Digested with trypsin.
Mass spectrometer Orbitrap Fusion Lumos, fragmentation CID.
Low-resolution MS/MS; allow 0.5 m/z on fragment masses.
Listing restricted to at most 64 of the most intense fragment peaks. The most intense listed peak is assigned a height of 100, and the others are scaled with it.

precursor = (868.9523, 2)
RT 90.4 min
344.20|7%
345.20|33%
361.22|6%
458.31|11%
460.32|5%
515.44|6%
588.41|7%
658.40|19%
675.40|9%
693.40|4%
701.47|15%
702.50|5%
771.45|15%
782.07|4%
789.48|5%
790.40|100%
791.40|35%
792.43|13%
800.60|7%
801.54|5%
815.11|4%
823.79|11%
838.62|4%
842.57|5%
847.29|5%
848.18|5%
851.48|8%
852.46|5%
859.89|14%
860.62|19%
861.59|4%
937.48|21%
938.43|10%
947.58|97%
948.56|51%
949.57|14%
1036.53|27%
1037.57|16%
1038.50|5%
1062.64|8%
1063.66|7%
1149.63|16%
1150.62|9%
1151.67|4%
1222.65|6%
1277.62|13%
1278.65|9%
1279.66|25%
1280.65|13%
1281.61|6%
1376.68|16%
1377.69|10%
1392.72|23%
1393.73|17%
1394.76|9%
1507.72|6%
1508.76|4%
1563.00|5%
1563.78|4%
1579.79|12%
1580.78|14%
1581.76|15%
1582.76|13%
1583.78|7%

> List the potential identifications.
[+229.1629]-DLGC[+57.0215]DFVLQVWR
ID confidence: 99%

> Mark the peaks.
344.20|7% [y2-NH3]
345.20|33% [b1]
361.22|6% [y2]
458.31|11% [b2]
460.32|5% [y3]
515.44|6% [b3]
588.41|7% [y4]
658.40|19% [unassigned]
675.40|9% [b4]
693.40|4% [unassigned]
701.47|15% [y5]
702.50|5% [y5 iso1]
771.45|15% [unassigned]
782.07|4% [unassigned]
789.48|5% [unassigned]
790.40|100% [b5]
791.40|35% [b5 iso1]
792.43|13% [unassigned]
800.60|7% [y6]
801.54|5% [unassigned]
815.11|4% [unassigned]
823.79|11% [unassigned]
838.62|4% [unassigned]
842.57|5% [unassigned]
847.29|5% [unassigned]
848.18|5% [unassigned]
851.48|8% [unassigned]
852.46|5% [unassigned]
859.89|14% [precursor-H2O^2]
860.62|19% [unassigned]
861.59|4% [unassigned]
937.48|21% [b6]
938.43|10% [b6 iso1]
947.58|97% [y7]
948.56|51% [y7 iso1]
949.57|14% [unassigned]
1036.53|27% [b7]
1037.57|16% [b7 iso1]
1038.50|5% [unassigned]
1062.64|8% [y8]
1063.66|7% [unassigned]
1149.63|16% [b8]
1150.62|9% [b8 iso1]
1151.67|4% [unassigned]
1222.65|6% [y9]
1277.62|13% [b9]
1278.65|9% [b9 iso1]
1279.66|25% [y10]
1280.65|13% [y10 iso1]
1281.61|6% [unassigned]
1376.68|16% [b10]
1377.69|10% [b10 iso1]
1392.72|23% [y11]
1393.73|17% [y11 iso1]
1394.76|9% [unassigned]
1507.72|6% [unassigned]
1508.76|4% [unassigned]
1563.00|5% [b11]
1563.78|4% [unassigned]
1579.79|12% [unassigned]
1580.78|14% [unassigned]
1581.76|15% [unassigned]
1582.76|13% [unassigned]
1583.78|7% [unassigned]

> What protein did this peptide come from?
Bile acid beta-glucosidase (Synpcc7942_0854, Q31PY5), residues 517 to 528; number of other genes with the same peptide: 1.